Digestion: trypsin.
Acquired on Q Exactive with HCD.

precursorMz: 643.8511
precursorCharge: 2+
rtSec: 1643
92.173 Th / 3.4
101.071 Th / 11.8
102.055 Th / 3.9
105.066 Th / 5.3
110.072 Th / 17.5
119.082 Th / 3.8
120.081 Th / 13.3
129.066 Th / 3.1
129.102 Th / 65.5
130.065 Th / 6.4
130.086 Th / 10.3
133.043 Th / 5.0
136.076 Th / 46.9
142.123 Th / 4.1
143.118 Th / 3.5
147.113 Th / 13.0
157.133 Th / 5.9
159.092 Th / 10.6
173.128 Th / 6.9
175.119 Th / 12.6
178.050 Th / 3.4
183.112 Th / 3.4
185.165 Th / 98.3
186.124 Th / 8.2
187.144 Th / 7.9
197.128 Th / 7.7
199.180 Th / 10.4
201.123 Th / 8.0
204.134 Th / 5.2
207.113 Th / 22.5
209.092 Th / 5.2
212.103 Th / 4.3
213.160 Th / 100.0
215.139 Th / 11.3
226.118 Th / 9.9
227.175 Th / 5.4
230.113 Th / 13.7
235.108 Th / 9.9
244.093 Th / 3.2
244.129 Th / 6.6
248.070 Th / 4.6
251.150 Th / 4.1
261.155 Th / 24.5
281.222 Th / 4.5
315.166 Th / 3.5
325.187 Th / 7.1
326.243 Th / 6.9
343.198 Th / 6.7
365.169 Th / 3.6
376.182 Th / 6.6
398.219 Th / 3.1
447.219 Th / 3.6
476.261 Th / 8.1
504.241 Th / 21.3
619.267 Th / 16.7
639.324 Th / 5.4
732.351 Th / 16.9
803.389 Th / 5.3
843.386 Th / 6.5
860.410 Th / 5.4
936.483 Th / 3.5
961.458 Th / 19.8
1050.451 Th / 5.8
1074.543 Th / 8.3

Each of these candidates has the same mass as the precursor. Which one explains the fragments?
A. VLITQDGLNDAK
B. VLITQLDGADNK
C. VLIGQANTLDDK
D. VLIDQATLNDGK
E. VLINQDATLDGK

Answer B: VLITQLDGADNK. Matched fragment ions of the b and y series: 8 for A, 12 for B, 5 for C, 6 for D and 6 for E.

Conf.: 99%
Ion assignments: immonium Q 101.07, internal GA 129.07, y1-H2O 129.10, y1-NH3 130.09, y1 147.11, a2 185.17, internal IT-CO 187.14, internal IT-H2O 197.13, internal LI-CO 199.18, internal TQ-H2O 212.10, b2 213.16, internal IT 215.14, internal LI 227.18, internal TQ 230.11, internal DGA 244.09, y2-NH3 244.13, y2 261.16, internal ITQ-H2O 325.19, b3 326.24, internal ITQ 343.20, y3 376.18, y4 447.22, y5 504.24, y6 619.27, y7 732.35, y8-NH3 843.39, y8 860.41, y9 961.46, y10 1074.54